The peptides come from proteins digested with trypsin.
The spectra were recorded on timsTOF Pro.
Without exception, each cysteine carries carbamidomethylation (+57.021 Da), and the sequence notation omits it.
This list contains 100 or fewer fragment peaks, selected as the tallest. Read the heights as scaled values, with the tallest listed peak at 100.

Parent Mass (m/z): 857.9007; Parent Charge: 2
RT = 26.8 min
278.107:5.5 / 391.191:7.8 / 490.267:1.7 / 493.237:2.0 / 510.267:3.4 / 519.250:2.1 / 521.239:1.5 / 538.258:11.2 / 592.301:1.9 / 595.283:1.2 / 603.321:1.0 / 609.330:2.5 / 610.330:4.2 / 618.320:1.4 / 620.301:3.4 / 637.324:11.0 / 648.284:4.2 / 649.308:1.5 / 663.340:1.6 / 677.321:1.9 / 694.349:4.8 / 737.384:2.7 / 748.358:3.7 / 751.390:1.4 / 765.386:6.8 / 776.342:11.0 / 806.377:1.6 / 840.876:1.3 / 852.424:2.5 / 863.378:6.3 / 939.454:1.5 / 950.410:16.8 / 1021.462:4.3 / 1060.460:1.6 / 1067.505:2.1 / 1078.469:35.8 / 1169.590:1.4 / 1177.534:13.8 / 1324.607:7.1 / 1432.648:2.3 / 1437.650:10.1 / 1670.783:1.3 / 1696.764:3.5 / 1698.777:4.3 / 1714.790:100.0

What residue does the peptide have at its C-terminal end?
Residue: arginine (R).

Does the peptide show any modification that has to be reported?
No, none to report.

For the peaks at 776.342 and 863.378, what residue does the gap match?
The gap equals 87.036 and corresponds to serine (S), which has a residue mass of 87.032.

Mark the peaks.
  278.107 b2
  391.191 b3
  510.267 a4
  519.250 y4
  521.239 b4-NH3
  538.258 b4
  609.330 a5
  620.301 b5-NH3
  637.324 b5
  648.284 y5
  677.321 b6-NH3
  694.349 b6
  748.358 b7-NH3
  765.386 b7
  776.342 y7
  852.424 b8
  863.378 y8
  939.454 b9
  950.410 y9
  1021.462 y10
  1060.460 y11-H2O
  1067.505 b11
  1078.469 y11
  1177.534 y12
  1324.607 y13
  1714.790 precursor

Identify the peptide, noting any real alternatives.
#1 YNLFVGASSGAETENR (99%)

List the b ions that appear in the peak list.
b2, b3, b4, b5, b6, b7, b8, b9 and b11.

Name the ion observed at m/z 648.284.
Assignment for m/z 648.284: y5, i.e. the last 5 residues (ETENR), charge 1+.

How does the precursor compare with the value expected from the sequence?
The calculated m/z is 857.9052, so the error is -5.2 ppm.